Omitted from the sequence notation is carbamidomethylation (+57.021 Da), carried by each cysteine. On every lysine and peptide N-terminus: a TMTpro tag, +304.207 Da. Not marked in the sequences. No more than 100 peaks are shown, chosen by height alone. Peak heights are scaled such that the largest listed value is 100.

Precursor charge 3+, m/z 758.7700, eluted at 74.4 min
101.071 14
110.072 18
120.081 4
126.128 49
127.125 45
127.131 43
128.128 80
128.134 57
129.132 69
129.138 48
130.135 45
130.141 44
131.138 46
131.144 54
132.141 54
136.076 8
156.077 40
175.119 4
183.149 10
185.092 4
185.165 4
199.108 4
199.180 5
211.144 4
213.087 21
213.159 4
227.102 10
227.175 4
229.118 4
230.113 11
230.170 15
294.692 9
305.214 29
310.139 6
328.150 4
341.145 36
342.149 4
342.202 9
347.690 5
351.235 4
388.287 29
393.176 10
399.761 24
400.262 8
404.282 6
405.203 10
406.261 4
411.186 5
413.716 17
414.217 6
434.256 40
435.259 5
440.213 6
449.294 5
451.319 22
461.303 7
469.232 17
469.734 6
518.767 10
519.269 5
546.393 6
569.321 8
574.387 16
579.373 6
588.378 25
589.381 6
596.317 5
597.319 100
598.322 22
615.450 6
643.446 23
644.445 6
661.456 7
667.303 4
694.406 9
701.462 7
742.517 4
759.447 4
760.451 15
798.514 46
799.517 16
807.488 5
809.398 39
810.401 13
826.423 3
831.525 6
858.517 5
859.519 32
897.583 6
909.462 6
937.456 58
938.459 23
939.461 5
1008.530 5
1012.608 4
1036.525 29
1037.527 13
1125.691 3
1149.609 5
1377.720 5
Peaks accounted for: 156.08 -> y1+ | 588.38 -> y2+ | 294.69 -> y2++ | 701.46 -> y3+ | 351.24 -> y3++ | 798.51 -> y4+ | 399.76 -> y4++ | 897.58 -> y5+ | 449.29 -> y5++ | 1012.61 -> y6+ | 1125.69 -> y7+ | 434.26 -> b1+ | 597.32 -> b2+ | 809.40 -> b4+ | 937.46 -> b5+ | 1036.53 -> b6+ | 1149.61 -> b7+ | 1377.72 -> b9+ | 406.26 -> a1+ | 569.32 -> a2+ | 909.46 -> a5+ | 1008.53 -> a6+ | 183.15 -> internal PL-CO | 185.09 -> internal PD-CO | 185.17 -> internal VI-CO | 199.18 -> internal IL-CO | 211.14 -> internal PL | 213.09 -> internal PD | 213.16 -> internal VI | 227.18 -> internal IL | 229.12 -> internal LD | 341.15 -> internal PDQ | 342.20 -> internal ILD | 440.21 -> internal PDQV | 546.39 -> internal LK | 643.45 -> internal PLK | 742.52 -> internal VPLK | 101.07 -> immonium Q | 110.07 -> immonium H | 136.08 -> immonium Y | 305.21 -> whole tag | 126.13 -> reporter | 127.13 -> reporter | 127.13 -> reporter | 128.13 -> reporter | 128.13 -> reporter | 129.13 -> reporter | 129.14 -> reporter | 130.14 -> reporter | 130.14 -> reporter | 131.14 -> reporter | 131.14 -> reporter | 132.14 -> reporter | 342.15 -> internal PDQ iso1 | 400.26 -> y4++ iso1 | 435.26 -> b1+ iso1 | 589.38 -> y2+ iso1 | 598.32 -> b2+ iso1 | 644.45 -> internal PLK iso1 | 799.52 -> y4+ iso1 | 810.40 -> b4+ iso1 | 938.46 -> b5+ iso1 | 939.46 -> b5+ iso2 | 1037.53 -> b6+ iso1
Interpretation: EYPDQVILDVPLKH, 99%
PTMs: only the fixed ones; Calculated mass: 2273.2917 Da; Bonds covered: 12 of 13; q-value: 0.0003; Measured neutral mass: 2273.288 Da; Residues whose order the peaks leave open: P3-D4

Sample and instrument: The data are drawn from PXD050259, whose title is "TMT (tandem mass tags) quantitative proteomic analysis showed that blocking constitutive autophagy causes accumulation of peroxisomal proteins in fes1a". Sample: Arabidopsis thaliana. The sample: material: seedlings; medium: MS solid medium. The digest was prepared with trypsin. Instrument: Q Exactive HF (fragmentation by HCD).